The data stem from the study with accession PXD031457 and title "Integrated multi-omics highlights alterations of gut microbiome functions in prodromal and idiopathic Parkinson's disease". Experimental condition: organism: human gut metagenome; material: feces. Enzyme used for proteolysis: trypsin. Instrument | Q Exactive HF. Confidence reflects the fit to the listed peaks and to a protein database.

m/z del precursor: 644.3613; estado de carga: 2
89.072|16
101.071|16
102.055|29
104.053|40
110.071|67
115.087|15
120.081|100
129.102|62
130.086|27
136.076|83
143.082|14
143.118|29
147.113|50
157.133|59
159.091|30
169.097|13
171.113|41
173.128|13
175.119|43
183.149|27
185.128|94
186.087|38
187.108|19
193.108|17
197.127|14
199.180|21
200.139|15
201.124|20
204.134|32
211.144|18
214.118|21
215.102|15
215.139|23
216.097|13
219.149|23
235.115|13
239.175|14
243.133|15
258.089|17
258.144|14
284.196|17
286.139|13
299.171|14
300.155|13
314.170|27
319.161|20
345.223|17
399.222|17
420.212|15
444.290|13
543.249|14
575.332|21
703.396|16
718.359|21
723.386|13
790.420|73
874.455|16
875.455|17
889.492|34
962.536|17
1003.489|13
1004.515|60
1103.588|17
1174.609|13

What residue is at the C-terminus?
Residue: arginine (R).

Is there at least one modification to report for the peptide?
No, none.

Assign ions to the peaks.
- 175.119: y(1) +R
- 345.223: y(3) +GI
- 444.290: y(4) +V
- 575.332: y(5) +M
- 703.396: y(6) +Q
- 790.420: y(7) +S
- 889.492: y(8) +V
- 1004.515: y(9) +D
- 1103.588: y(10) +V
- 1174.609: y(11) +A
- 185.128: b(2) +LA
- 284.196: b(3) +V
- 399.222: b(4) +D
- 157.133: a(2)
- 286.139: internal AVD
- 314.170: internal VDV
- 101.071: imm. Q
- 104.053: imm. M

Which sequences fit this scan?
LAVDVSQMVGIR (prob. 0.99)

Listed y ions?
y1, y3, y4, y5, y6, y7, y8, y9, y10 and y11.

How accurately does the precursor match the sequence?
Error in ppm: +5.0 (calculated m/z 644.3581).

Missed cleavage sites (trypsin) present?
None were missed.